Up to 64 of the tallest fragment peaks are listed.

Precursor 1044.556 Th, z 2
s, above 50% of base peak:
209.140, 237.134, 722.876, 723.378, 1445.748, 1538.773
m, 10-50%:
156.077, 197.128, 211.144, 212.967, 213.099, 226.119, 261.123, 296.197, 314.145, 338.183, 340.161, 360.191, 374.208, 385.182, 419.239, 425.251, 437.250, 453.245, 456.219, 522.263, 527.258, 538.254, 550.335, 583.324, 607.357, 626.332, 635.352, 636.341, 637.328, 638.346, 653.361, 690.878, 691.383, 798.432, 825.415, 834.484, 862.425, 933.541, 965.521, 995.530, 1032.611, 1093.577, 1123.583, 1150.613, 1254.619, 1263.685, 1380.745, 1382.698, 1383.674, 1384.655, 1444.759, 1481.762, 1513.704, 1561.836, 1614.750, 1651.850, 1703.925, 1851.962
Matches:
1) HVTVIGGGLMGAGIAQVAAATGH (0.99)
Mods: none
Monoisotopic mass: 2087.0946 Da
Backbone bonds with an ion: 17 of 22
Precursor neutral mass: 2087.097 Da
Cleavage: one end was not made by the enzyme
Order not shown by the fragments: H1-V2, G7-L9, G11-A12, A15-Q16
Identified fragments:
y1	156.077
y2	213.099
y3	314.145
y4	385.182
y5	456.219
y6	527.258
y7	626.332
y9	825.415
y11	995.530
y13	1123.583
y14	1254.619
y17	1481.762
y18	1538.773
y19	1651.850
y21	1851.962
b2	237.134
b3	338.183
b4	437.250
b5	550.335
b6	607.357
b9	834.484
b10	965.521
b12	1093.577
b13	1150.613
b14	1263.685
b17	1561.836
b19	1703.925
b4-H2O	419.239
b16-H2O	1444.759
b16-NH3	1445.748
b16-H2O^2	722.876
b16-NH3^2	723.378
a2	209.140

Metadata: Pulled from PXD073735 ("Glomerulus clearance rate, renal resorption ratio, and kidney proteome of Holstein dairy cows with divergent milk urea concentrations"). The sample comes from Bos taurus. Digestion enzyme: trypsin. Spectra were acquired on Q Exactive HF.